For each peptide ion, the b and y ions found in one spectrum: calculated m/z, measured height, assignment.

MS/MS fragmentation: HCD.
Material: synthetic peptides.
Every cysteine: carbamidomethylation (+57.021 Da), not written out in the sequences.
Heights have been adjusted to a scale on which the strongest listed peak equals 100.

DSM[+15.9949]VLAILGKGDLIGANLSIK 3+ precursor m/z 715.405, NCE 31
<peaks>
• 147.113,11 y1
• 203.066,7 b2
• 260.197,8 y2
• 347.229,15 y3
• 350.102,100 b3
• 408.253,5 y8^2
• 449.170,44 b4
• 460.313,5 y4
• 562.254,15 b5
• 574.356,8 y5
• 608.816,6 b12^2
• 614.867,13 y12^2
• 633.291,21 b6
• 643.377,42 y13^2
• 645.393,10 y6
• 699.919,46 y14^2
• 702.414,100 y7
• 746.375,13 b7
• 756.461,39 y15^2
• 791.980,84 y16^2
• 815.499,31 y8
• 848.522,79 y17^2
• 859.459,5 b8
• 898.056,34 y18^2
• 916.481,3 b9
• 928.583,11 y9
• 971.574,4 y19^2
• 1043.609,5 y10
• 1100.631,25 y11
• 1216.624,10 b12
• 1228.726,3 y12
• 1285.747,11 y13
• 1329.708,9 b13
• 1398.832,6 y14
</peaks>

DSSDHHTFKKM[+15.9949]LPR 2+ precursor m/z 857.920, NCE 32
<peaks>
• 272.172,26 y2
• 532.291,17 y4
• 542.184,49 b5
• 587.332,22 y9^2
• 655.861,100 y10^2
• 679.243,40 b6
• 788.481,22 y6
• 800.407,52 y13^2
• 935.549,34 y7
• 1036.597,40 y8
• 1173.656,18 y9
</peaks>

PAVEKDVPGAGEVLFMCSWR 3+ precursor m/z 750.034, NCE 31
<peaks>
• 169.097,18 b2
• 175.119,14 y1
• 268.166,8 b3
• 361.198,5 y2
• 370.154,4 y5^2
• 370.203,2 b7^2
• 397.208,6 b4
• 443.689,5 y6^2
• 448.230,12 y3
• 482.759,7 b10^2
• 500.231,2 y7^2
• 525.303,4 b5
• 575.791,85 b12^2
• 608.261,32 y4
• 625.325,26 b13^2
• 640.330,9 b6
• 681.867,9 b14^2
• 739.398,13 b7
• 755.352,10 y13^2
• 886.370,100 y6
• 893.473,3 b9
• 964.510,10 b10
• 999.454,67 y7
• 1021.531,10 b11
• 1040.503,4 y18^2
• 1098.522,17 y8
• 1150.574,20 b12
• 1249.642,8 b13
• 1284.586,7 y10
• 1362.726,3 b14
• 1412.645,2 y12
• 1509.698,4 y13
</peaks>

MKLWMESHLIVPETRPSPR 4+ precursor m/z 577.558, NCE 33
<peaks>
• 175.119,7 y1
• 260.143,33 b2
• 272.172,18 y2
• 357.206,86 y6^2
• 373.227,27 b3
• 456.257,12 y4
• 467.937,17 y12^3
• 470.254,33 y8^2
• 496.948,18 y13^3
• 519.788,37 y9^2
• 522.244,11 b8^2
• 539.962,10 y14^3
• 559.306,5 b4
• 576.330,93 y10^2
• 578.786,5 b9^2
• 583.642,46 y15^3
• 632.872,82 y11^2
• 635.328,3 b10^2
• 645.668,78 y16^3
• 683.363,100 y17^3
• 684.862,2 b11^2
• 690.347,2 b5
• 701.402,28 y12^2
• 726.061,26 y18^3
• 744.918,34 y13^2
• 797.910,2 b13^2
• 809.439,33 y14^2
• 874.959,46 y15^2
• 906.421,3 b7
• 939.501,4 y8
• 967.999,10 y16^2
• 1024.541,1 y17^2
• 1043.480,3 b8
</peaks>

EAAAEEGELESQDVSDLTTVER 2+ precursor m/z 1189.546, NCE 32
<peaks>
• 175.119,30 y1
• 201.087,36 b2
• 272.124,46 b3
• 304.162,36 y2
• 343.161,22 b4
• 403.230,21 y3
• 472.204,23 b5
• 504.278,44 y4
• 601.246,9 b6
• 605.325,42 y5
• 658.268,15 b7
• 718.409,54 y6
• 787.310,21 b8
• 833.436,25 y7
• 900.395,12 b9
• 920.468,71 y8
• 1019.537,46 y9
• 1029.437,5 b10
• 1116.469,3 b11
• 1125.024,6 y21^2
• 1134.564,50 y10
• 1262.622,28 y11
• 1349.654,100 y12
• 1478.697,67 y13
• 1591.781,43 y14
• 1720.824,11 y15
• 1777.845,30 y16
• 1906.888,12 y17
</peaks>